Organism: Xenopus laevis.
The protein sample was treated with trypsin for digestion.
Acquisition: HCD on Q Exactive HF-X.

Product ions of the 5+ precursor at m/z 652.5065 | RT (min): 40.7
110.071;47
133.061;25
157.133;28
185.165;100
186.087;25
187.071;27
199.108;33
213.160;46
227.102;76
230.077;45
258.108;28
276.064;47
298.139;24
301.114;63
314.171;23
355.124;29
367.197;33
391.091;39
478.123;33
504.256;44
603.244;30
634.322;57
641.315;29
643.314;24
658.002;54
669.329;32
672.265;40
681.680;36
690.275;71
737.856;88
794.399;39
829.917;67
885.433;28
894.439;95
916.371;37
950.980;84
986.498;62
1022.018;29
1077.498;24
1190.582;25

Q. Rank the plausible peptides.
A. IVDC(cam)DSPEANDAALEALHFINANHHHGYK
Estimated probability: 99%

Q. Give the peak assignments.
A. y3 367.197, y4 504.256, y5 641.315, y9 1077.498, y10 1190.582, y11(2+) 669.329, y12(2+) 737.856, y13(2+) 794.399, y14(2+) 829.917, y15(2+) 894.439, y16(2+) 950.980, y16(3+) 634.322, y17(2+) 986.498, y17(3+) 658.002, y18(2+) 1022.018, y18(3+) 681.680, b2 213.160, b5 603.244, b6 690.275, b8 916.371, y15-18(2+) 885.433, b6-18 672.265, a2 185.165, AN internal 186.087, DA internal 187.071, PE-28 internal 199.108, PE internal 227.102, ND internal 230.077, DAA internal 258.108, DC(cam) internal 276.064, PEA internal 298.139, AND internal 301.114, ALE internal 314.171, DC(cam)D internal 391.091, DC(cam)DS internal 478.123, imm H 110.071

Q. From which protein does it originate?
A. Alpha-2-HS-glycoprotein L homeolog precursor (MGC116429, Q4KLF4), residues 25 to 53 (other genes whose proteins hold it: 1).

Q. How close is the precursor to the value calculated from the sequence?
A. Calculation gives m/z 652.5062, hence an error of +0.4 ppm.